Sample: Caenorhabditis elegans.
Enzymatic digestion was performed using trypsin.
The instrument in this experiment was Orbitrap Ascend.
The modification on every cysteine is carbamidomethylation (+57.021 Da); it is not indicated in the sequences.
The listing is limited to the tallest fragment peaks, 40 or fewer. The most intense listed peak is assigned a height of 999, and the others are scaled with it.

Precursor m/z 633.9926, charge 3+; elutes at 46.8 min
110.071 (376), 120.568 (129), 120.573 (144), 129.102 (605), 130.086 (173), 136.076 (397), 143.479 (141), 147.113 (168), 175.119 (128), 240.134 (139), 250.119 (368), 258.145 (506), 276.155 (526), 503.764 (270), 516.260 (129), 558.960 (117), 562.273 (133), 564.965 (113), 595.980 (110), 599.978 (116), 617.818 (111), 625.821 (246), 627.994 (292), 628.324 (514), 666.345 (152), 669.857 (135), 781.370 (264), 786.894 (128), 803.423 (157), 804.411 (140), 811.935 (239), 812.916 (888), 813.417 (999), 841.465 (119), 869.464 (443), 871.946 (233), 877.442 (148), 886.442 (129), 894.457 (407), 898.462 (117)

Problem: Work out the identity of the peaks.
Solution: 147.113 -> y1 +K, 276.155 -> y2 +E, 666.345 -> y5 +KFD, 781.370 -> y6 +D, 894.457 -> y7 +I, 516.260 -> y8 2+ +H, 669.857 -> y11 2+ +PPL, 811.935 -> y13 2+ +QR, 595.980 -> y14 3+ +Y, 562.273 -> b4, 869.464 -> b7 +PPL, 503.764 -> b8 2+ +H, 617.818 -> b10 2+ +ID, 812.916 -> b13 2+ +KFD, 877.442 -> b14 2+ +E, 129.102 -> y1-H2O, 130.086 -> y1-NH3, 258.145 -> y2-H2O, 803.423 -> y13-NH3 2+, 250.119 -> a2, 841.465 -> a7, 627.994 -> prec-H2O 3+, 628.324 -> prec-NH3 3+, 110.071 -> imm H, 136.076 -> imm Y, 813.417 -> b13 2+ isotope

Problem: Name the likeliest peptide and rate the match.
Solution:
1. NYQRPPLHIDKFDEK, almost certain